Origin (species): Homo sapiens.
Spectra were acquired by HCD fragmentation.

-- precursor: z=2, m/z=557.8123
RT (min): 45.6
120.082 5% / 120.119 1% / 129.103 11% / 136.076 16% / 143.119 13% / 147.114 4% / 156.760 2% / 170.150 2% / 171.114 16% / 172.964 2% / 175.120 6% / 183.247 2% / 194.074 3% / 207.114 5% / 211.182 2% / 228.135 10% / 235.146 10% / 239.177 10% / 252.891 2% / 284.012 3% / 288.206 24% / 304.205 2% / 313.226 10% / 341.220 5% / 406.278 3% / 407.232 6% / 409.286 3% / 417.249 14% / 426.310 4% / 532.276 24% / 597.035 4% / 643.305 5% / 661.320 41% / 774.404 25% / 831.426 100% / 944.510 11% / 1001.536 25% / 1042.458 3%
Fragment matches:
- 831.426: y7
- 661.320: y5
- 1001.536: y9
- 774.404: y6
- 532.276: y4
- 288.206: y2
- 171.114: b2
- 417.249: y3
- 143.119: a2
- 944.510: y8
- 228.135: internal GLG
- 313.226: a4
- 175.120: y1
- 643.305: y5-H2O
- 341.220: b4
Top hit: LGLGLEDELR
How sure: secure, 99%
Alternatives: none
Modified residues: none; Matched intensity: 76%; Backbone bonds with an ion: 9 of 9; Source protein: CREB-regulated transcription coactivator 2 (CRTC2, Q53ET0); Species: Homo sapiens; Measured neutral mass: 1113.610 Da; Stretches of unproven order: none